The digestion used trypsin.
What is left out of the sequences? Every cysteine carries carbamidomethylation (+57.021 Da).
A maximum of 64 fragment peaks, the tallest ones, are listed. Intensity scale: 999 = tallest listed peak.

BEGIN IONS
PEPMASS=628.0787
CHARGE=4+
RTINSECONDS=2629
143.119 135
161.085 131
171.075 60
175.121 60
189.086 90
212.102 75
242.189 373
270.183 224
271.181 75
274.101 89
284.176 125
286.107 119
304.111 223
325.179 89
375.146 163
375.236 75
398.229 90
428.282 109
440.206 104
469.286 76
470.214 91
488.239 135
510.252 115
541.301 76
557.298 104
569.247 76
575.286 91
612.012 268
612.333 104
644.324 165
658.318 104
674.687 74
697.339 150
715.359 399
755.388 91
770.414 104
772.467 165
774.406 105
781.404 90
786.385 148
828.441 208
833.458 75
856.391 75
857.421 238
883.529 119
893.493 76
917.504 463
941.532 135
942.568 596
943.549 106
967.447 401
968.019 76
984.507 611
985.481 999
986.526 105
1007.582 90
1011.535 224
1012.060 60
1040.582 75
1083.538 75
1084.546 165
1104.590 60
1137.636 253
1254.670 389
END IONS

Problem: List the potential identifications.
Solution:
1. TSDALSTPNLDEKPVIIASCLHK - 0.99

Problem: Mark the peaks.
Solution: y2+ = 284.176, y5+ = 644.324, y6+ = 715.359, y7+ = 828.441, y8+ = 941.532, y9+ = 1040.582, y10+ = 1137.636, y16++ = 917.504, y16+++ = 612.012, y17++ = 968.019, y18++ = 1011.535, y18+++ = 674.687, y21+++ = 774.406, b2+ = 189.086, b3+ = 304.111, b4+ = 375.146, b5+ = 488.239, y6-H2O+ = 697.339, b2-H2O+ = 171.075, b3-H2O+ = 286.107, internal-SDA = 274.101

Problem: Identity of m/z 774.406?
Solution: The m/z 774.406 peak is y21+++, meaning the last 21 residues (DALSTPNLDEKPVIIASCLHK), charge 3+.

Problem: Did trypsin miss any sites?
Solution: No, none.

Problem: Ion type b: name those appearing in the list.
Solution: b2, b3, b4 and b5.